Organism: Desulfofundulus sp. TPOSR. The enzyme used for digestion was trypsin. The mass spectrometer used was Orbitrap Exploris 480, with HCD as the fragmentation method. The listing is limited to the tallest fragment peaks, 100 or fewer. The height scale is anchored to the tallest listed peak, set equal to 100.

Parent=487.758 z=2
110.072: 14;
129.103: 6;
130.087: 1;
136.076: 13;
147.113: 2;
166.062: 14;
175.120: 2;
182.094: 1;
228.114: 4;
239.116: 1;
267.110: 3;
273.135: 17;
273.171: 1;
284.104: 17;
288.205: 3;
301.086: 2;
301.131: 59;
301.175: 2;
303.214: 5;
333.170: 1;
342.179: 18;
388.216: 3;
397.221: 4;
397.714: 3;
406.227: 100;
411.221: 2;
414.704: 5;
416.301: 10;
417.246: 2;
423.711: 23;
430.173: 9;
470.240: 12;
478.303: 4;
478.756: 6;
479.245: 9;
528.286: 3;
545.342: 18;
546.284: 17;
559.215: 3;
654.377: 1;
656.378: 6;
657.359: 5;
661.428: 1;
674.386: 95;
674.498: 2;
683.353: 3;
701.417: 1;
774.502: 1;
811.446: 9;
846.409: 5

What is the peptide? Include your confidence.
* YHEELRK (99%)

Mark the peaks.
y6^2 at 406.227; y5 at 674.386; b2 at 301.131; y4 at 545.342; a2 at 273.135; Imm-H at 110.072; Imm-Y at 136.076; y3 at 416.301; precursor-NH3^2 at 479.245; y6 at 811.446; b3 at 430.173; y1-H2O at 129.103; y5-H2O at 656.378; precursor-H2O^2 at 478.756; y2 at 303.214; y5-NH3 at 657.359; b6^2 at 414.704; y6-H2O^2 at 397.221; y6-NH3^2 at 397.714; int HE at 267.110; b4 at 559.215; y1 at 147.113; y4^2 at 273.171; int HE-CO at 239.116; y1-NH3 at 130.087

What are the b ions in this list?
b2, b3, b4 and b6.

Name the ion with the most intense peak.
The peak at m/z 406.227 is assigned to y6^2, which represents the last 6 residues (HEELRK), charge 2+.